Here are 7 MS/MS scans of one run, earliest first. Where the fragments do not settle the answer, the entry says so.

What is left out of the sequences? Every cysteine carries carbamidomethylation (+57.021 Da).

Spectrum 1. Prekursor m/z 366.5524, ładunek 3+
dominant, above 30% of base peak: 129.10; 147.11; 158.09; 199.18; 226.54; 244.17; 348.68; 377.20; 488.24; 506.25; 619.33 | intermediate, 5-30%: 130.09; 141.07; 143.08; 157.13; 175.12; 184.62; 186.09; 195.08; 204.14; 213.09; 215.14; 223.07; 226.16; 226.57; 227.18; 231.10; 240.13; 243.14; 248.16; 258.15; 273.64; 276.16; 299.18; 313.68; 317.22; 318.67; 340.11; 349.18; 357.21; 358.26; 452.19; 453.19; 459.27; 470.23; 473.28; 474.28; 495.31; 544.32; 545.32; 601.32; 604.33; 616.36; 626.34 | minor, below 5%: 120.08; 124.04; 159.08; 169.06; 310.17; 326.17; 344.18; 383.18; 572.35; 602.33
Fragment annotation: 147.11 = y1 +K | 204.14 = y2 +G | 317.22 = y3 +L | 299.18 = b3 +ARA | 495.31 = b5 +PV | 129.10 = y1-H2O | 130.09 = y1-NH3 | 258.15 = y5-NH3++
Proposed peptide: ARAPVANTLGK
Certainty: fair

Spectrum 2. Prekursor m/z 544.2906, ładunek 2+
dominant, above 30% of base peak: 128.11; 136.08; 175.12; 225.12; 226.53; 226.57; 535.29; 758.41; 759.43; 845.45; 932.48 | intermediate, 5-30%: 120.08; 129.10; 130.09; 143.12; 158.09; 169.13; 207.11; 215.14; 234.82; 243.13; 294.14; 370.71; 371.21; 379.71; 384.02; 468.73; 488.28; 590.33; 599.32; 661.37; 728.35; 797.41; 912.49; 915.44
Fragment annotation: 175.12 = y1 +R | 590.33 = y6 | 661.37 = y7 +A | 845.45 = y9 +PS | 243.13 = b2 +IE | 158.09 = y1-NH3 | 225.12 = b2-H2O | 215.14 = a2 | 535.29 = precursor-H2O++
Proposed peptide: IEPSAISSGAR
Certainty: tentative
Alternative assignments: IESPAISSGAR (speculative)

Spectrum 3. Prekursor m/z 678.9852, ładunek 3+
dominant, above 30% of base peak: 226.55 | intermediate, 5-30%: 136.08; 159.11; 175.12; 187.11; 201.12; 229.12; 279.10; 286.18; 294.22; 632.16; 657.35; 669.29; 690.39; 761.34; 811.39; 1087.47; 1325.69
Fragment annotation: no assignments
Proposed peptide: no confident match

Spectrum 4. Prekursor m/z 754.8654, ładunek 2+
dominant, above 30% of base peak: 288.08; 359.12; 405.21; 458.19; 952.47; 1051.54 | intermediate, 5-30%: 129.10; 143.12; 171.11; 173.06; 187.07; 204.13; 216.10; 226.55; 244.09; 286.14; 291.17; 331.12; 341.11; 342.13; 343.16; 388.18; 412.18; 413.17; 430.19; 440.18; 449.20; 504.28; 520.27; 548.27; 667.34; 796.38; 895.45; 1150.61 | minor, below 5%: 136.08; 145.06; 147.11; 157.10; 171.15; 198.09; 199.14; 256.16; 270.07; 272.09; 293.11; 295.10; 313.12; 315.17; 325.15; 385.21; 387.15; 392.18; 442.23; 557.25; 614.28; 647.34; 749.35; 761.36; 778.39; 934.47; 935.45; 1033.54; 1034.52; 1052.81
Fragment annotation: no assignments
Proposed peptide: unidentified

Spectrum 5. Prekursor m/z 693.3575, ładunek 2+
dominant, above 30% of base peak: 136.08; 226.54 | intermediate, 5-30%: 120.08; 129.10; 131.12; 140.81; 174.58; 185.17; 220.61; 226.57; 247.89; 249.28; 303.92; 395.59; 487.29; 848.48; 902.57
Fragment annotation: no assignments
Proposed peptide: not identified

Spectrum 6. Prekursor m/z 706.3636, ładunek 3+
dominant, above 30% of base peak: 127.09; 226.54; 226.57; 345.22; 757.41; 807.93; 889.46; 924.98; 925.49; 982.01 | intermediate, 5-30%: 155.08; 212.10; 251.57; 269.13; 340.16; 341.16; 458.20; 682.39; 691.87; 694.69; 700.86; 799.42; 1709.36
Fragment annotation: 345.22 = y3 +GLR | 700.86 = y12++ | 757.41 = y13++ +I | 807.93 = y14++ +T | 924.98 = y16++ +PH | 982.01 = y17++ +N | 155.08 = b2 +GP | 269.13 = b3 +N | 691.87 = y12-H2O++ | 799.42 = y14-NH3++ | 127.09 = a2 | 212.10 = PN internal | 925.49 = y16++ isotope
Proposed peptide: GPNPHTIQQTQDALRDGLR
Certainty: good
Calculated mass: 2116.0774 Da
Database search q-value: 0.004
Protein: T-complex protein 1 subunit zeta (DAEQUDRAFT_751814, A0A165NMP3)
Position in protein: 395-413

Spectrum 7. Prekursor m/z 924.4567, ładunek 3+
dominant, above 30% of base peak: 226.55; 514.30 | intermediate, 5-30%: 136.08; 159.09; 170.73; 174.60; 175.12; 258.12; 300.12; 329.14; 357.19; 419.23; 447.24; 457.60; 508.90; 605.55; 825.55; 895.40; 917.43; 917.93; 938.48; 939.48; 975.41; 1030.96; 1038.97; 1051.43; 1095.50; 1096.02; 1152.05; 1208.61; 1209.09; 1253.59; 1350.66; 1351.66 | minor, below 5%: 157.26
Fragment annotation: no assignments
Proposed peptide: no peptide assigned

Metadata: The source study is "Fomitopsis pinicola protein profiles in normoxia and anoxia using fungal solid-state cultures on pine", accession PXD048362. The sample analysed here came from Fomitopsis pinicola. Enzyme: trypsin. These spectra were measured on Orbitrap Exploris 480.